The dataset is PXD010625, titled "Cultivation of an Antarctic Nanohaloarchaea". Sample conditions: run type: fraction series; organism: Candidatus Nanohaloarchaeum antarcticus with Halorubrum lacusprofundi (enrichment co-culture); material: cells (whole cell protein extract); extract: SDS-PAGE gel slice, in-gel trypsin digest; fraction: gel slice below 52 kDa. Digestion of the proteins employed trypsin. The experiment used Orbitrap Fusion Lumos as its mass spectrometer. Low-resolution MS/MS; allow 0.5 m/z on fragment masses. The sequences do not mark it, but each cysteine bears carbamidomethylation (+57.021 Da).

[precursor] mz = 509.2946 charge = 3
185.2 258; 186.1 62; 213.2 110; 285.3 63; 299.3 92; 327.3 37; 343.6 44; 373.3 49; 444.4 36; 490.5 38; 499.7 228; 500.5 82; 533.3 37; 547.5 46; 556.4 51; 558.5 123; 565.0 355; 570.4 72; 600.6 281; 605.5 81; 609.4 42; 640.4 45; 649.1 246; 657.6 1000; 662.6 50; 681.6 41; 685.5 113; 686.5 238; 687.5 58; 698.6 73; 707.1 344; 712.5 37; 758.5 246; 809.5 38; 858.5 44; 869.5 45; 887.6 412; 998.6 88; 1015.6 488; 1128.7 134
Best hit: IVNALQEAEGKVVR
Estimated probability: 99%
Formula: C66H116N20O21
Calculated monoisotopic mass: 1524.8624 Da
Share of listed intensity explained: 73%
Cleavages seen: 9 of 13
Precursor neutral mass: 1524.862 Da
Order not fixed by the main ion series: A8-E9, G10-K11, V12-R14
Ion assignments:
185.2 258 <a_2>; 186.1 62 <?>; 213.2 110 <b_2>; 285.3 63 <?>; 299.3 92 <a_3>; 327.3 37 <b_3>; 343.6 44 <?>; 373.3 49 <y_3>; 444.4 36 <y_8^2>; 490.5 38 <?>; 499.7 228 <y_9-18^2 or y_9-17^2>; 500.5 82 <?>; 533.3 37 <?>; 547.5 46 <?>; 556.4 51 <?>; 558.5 123 <y_5>; 565.0 355 <y_10^2>; 570.4 72 <?>; 600.6 281 <y_11^2>; 605.5 81 <?>; 609.4 42 <?>; 640.4 45 <?>; 649.1 246 <?>; 657.6 1000 <y_12^2>; 662.6 50 <?>; 681.6 41 <?>; 685.5 113 <?>; 686.5 238 <?>; 687.5 58 <?>; 698.6 73 <?>; 707.1 344 <y_13^2>; 712.5 37 <?>; 758.5 246 <y_7>; 809.5 38 <?>; 858.5 44 <?>; 869.5 45 <y_8-18>; 887.6 412 <y_8>; 998.6 88 <y_9-17>; 1015.6 488 <y_9>; 1128.7 134 <y_10>